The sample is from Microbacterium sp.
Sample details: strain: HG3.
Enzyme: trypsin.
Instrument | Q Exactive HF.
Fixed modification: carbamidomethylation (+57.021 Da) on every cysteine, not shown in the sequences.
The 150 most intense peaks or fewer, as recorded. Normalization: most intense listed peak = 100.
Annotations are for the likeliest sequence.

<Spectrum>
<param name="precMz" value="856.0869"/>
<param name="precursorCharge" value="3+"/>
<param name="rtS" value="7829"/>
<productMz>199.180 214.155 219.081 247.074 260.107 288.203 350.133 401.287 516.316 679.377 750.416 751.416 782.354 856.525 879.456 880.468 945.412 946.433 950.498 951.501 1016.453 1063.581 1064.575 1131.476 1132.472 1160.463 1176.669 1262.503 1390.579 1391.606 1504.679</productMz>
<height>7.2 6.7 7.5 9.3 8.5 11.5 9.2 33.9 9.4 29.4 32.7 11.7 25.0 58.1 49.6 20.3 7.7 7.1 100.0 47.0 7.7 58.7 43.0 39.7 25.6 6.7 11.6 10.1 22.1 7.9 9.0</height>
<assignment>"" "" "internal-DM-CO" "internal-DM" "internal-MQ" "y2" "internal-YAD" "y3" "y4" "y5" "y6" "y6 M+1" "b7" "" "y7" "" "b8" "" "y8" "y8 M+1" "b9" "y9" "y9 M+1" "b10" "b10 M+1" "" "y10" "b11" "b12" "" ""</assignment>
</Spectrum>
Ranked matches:
#1 MVHN[+0.9840]GIEYADMQLIAEAYDLIR	90%
Mods: deamidation on N4
Elemental formula: C113H176N28O36S2
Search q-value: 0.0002
Order not shown by the fragments: M1-E7, I21-R22